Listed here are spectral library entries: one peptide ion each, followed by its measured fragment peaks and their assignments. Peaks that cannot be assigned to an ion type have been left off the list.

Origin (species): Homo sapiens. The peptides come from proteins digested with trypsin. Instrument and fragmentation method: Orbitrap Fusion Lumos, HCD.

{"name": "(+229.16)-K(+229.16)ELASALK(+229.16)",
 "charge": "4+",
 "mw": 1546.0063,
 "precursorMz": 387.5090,
 "moz": [230.170,294.218,358.740,376.276,415.282,450.800,485.311,489.360,494.316,520.829,529.835,560.394,647.432,716.470],
 "y": [3337,432,4968,10000,4377,4529,4072,2590,5225,376,815,378,156,221],
 "label": ["intact tag","b1^2","b2^2","y1","b3^2","b4^2","b5-H2O^2","y2","b5^2","b6-H2O^2","b6^2","y3","y4","b2"]}
Reliability: almost certain, 99%